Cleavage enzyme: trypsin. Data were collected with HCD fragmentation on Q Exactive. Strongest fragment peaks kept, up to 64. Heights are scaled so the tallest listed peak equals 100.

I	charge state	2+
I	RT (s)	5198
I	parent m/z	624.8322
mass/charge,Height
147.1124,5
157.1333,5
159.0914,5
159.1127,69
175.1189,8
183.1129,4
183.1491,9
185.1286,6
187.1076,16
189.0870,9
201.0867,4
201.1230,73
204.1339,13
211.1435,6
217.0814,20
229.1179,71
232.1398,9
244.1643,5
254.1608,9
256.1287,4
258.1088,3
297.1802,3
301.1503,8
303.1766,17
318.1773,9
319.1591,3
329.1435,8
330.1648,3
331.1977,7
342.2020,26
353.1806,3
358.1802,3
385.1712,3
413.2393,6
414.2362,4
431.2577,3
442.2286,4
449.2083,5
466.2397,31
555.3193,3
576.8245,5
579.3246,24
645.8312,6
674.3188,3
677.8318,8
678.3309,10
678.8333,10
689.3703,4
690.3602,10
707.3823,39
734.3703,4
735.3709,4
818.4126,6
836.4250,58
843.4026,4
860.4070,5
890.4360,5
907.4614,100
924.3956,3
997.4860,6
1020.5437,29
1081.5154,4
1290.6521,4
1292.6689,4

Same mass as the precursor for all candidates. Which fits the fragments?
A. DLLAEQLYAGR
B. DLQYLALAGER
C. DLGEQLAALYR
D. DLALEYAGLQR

A
Series b and y, matched ions: 12 for A, 3 for B, 3 for C and 7 for D.

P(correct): 99%
Marked peaks: 907.4614 -> y8, 201.1230 -> a2, 229.1179 -> b2, 836.4250 -> y7, 707.3823 -> y6, 466.2397 -> y4, 1020.5437 -> y9, 342.2020 -> b3, 579.3246 -> y5, 303.1766 -> y3, 690.3602 -> y6-NH3, 232.1398 -> y2, 175.1189 -> y1, 329.1435 -> internal AEQ, 185.1286 -> internal LA, 413.2393 -> b4, 818.4126 -> y7-H2O, 157.1333 -> internal LA-CO, 890.4360 -> y8-NH3, 442.2286 -> internal LAEQ, 201.0867 -> internal AE, 258.1088 -> internal EQ